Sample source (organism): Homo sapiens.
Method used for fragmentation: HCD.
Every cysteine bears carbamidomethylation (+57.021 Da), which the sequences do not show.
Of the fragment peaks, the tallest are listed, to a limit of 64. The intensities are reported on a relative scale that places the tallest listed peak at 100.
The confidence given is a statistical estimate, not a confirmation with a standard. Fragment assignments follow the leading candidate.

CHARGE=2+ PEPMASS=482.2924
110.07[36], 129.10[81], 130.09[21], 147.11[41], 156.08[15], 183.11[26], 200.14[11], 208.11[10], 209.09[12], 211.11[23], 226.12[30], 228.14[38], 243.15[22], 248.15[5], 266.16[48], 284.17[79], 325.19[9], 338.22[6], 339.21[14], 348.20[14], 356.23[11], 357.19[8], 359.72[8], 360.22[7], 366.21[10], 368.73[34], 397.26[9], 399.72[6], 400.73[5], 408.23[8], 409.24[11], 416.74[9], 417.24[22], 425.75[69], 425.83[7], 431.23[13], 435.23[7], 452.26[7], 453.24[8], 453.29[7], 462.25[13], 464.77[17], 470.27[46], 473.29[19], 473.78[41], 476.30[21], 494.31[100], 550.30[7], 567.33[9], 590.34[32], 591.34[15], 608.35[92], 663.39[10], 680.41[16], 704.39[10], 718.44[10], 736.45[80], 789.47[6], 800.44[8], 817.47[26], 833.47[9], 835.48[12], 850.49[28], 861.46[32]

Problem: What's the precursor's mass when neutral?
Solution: With 1.00728 as the proton mass, (m/z − 1.00728) × 2 = 962.570 Da.

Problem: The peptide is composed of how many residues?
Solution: A total of 8 residues.

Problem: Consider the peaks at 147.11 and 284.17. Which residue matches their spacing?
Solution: Here the gap is 137.06, a match for histidine (H) with its residue mass of 137.06.

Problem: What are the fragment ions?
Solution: 147.11 y1 +K; 284.17 y2 +H; 397.26 y3 +I; 494.31 y4 +P; 608.35 y5 +N; 736.45 y6 +K; 368.73 y6++; 850.49 y7 +N; 425.75 y7++; 228.14 b2 +LN; 356.23 b3 +K; 470.27 b4 +N; 567.33 b5 +P; 680.41 b6 +I; 817.47 b7 +H; 409.24 b7++; 129.10 y1-H2O; 130.09 y1-NH3; 266.16 y2-H2O; 476.30 y4-H2O; 360.22 y6-NH3++; 833.47 y7-NH3; 417.24 y7-NH3++; 211.11 b2-NH3; 338.22 b3-H2O; 339.21 b3-NH3; 452.26 b4-H2O; 453.24 b4-NH3; 550.30 b5-NH3; 663.39 b6-NH3; 800.44 b7-NH3; 400.73 b7-NH3++; 200.14 a2; 789.47 a7; 473.29 prec-H2O++; 473.78 prec-NH3++; 243.15 int(NK); 325.19 int(NPI); 348.20 int(PIH); 357.19 int(NKN); 462.25 int(NPIH); 110.07 H immonium

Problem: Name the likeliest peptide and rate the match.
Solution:
1) LNKNPIHK - confident

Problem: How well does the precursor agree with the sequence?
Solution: The theoretical m/z is 482.2904, which gives an error of +4.2 ppm.

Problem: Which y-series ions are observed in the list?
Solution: y1, y2, y3, y4, y5, y6 and y7.

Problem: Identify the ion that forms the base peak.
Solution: m/z 494.31 is due to y4, that is, the last 4 residues (PIHK), charge 1+.

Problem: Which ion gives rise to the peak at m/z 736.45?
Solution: m/z 736.45 is labelled y6, which refers to the last 6 residues (KNPIHK), charge 1+.